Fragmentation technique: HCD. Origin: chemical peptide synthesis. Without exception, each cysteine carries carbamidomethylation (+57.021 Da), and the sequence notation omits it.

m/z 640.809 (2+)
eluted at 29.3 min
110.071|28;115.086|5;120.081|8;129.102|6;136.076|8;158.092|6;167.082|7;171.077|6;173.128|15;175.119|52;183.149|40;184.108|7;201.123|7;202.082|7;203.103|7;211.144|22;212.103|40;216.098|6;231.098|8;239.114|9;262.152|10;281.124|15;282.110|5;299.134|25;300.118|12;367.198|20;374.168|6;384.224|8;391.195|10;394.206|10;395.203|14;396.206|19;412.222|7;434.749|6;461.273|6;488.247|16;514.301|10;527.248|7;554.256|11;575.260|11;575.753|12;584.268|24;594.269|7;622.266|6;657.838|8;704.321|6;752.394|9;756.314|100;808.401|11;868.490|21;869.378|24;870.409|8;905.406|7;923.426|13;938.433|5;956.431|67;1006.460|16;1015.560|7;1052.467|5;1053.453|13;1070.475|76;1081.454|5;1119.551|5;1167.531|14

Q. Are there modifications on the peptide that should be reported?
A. The answer is no.

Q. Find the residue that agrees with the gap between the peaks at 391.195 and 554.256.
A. Gap 163.061: tyrosine (Y), residue mass 163.063.

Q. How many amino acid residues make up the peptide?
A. Number of residues: 11.

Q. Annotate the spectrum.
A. 175.119 is y1, 391.195 is y3, 554.256 is y4, 756.314 is y6, 956.431 is y8, 1070.475 is y9, 1167.531 is y10, 584.268 is y10(2+), 211.144 is b2, 412.222 is b4, 158.092 is y1-NH3, 374.168 is y3-NH3, 938.433 is y8-H2O, 1052.467 is y9-H2O, 1053.453 is y9-NH3, 575.260 is y10-H2O(2+), 575.753 is y10-NH3(2+), 394.206 is b4-H2O, 183.149 is a2, 384.224 is a4, 173.128 is int. SI-CO, 184.108 is int. PN-CO, 201.123 is int. SI, 202.082 is int. NS, 212.103 is int. PN, 281.124 is int. PNS-H2O, 299.134 is int. PNS, 527.248 is int. PNSID, 136.076 is Y immonium

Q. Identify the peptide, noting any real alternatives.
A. LPNSIDSYTDR - 0.99

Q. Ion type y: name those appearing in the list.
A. y1, y3, y4, y6, y8, y9 and y10.

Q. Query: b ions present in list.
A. b2 and b4.

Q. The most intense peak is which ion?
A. m/z 756.314 represents y6, namely the last 6 residues (DSYTDR), charge 1+.

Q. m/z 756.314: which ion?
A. m/z 756.314, ion y6, the last 6 residues (DSYTDR), charge 1+.